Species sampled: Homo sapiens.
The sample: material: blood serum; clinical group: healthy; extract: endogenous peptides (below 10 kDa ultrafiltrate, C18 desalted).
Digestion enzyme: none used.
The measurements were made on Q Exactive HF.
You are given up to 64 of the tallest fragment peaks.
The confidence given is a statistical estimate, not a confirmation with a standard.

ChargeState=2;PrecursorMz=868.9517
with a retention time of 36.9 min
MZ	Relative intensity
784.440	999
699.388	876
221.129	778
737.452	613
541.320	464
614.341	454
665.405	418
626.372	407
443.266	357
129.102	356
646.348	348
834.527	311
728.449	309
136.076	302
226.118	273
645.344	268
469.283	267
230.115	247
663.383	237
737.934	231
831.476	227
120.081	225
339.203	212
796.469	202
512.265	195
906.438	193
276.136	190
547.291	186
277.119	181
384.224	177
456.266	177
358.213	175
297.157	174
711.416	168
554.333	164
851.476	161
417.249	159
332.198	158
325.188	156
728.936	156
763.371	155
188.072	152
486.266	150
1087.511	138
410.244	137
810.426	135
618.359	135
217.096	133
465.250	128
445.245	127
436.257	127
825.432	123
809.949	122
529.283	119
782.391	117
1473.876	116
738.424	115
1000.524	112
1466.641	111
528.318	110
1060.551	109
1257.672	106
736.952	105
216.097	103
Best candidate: QPLPQVPAPAQSQTQF
Match confidence: 90%
Other candidates: none
Formula: C78H121N21O24
Monoisotopic mass: 1735.8893 Da
Precursor mass error: -0.3 ppm
Bonds covered: 5 of 15
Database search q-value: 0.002
Protein match: Zyxin (ZYX, Q15942)
Residues: 207-222
Organism: Homo sapiens
Stretches of unproven order: Q1-P2, Q5-V6, P7-A8, P9-F16
Peak assignments: {"120.081": "immonium F", "226.118": "b2", "276.136": "y2-H2O", "277.119": "y2-NH3", "339.203": "b3", "436.257": "b4", "547.291": "b5-NH3", "663.383": "b6", "831.476": "b8", "906.438": "y8"}